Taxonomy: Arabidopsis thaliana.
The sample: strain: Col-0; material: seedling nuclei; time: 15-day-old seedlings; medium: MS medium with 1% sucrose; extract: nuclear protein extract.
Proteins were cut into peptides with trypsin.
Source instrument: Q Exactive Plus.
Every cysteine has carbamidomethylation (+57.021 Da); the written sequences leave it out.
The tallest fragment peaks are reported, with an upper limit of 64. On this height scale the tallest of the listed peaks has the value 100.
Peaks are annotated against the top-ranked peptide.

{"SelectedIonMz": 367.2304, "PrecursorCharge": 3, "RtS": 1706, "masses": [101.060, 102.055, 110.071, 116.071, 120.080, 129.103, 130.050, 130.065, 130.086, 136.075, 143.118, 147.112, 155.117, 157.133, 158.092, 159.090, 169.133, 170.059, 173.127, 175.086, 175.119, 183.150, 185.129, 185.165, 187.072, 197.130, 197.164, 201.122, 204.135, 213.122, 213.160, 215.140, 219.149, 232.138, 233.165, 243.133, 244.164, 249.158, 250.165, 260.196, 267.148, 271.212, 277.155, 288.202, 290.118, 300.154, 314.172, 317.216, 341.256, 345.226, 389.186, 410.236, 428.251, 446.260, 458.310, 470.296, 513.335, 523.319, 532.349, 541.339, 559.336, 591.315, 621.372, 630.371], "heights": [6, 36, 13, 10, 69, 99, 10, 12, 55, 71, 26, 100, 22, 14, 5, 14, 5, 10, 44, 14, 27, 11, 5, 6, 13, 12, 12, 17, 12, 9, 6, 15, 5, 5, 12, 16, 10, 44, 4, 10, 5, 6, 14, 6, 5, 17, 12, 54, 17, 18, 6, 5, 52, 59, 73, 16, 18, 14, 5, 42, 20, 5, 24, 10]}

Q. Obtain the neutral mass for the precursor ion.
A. M = (m/z − 1.00728) × 3 = 1098.669 Da.

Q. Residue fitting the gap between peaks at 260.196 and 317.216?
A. The residue matching the gap of 57.020 is glycine (G), residue mass 57.021.

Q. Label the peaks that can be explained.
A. 147.112 (y1), 260.196 (y2), 317.216 (y3), 446.260 (y4), 559.336 (y5), 630.371 (y6), 341.256 (b3), 470.296 (b4), 541.339 (b5), 129.103 (y1-H2O), 130.086 (y1-NH3), 428.251 (y4-H2O), 523.319 (b5-H2O), 513.335 (a5), 300.154 (int(LEG)), 314.172 (int(LEA)), 102.055 (imm(E))

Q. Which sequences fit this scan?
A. KVLEALEGLK - 99%

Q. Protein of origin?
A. Small ribosomal subunit protein bS20c (RPS20, Q9ASV6), residues 117 to 126; the same sequence is also encoded elsewhere (other genes: 1).

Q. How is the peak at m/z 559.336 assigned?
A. Ion y5 is the peak at m/z 559.336: the last 5 residues (LEGLK), charge 1+.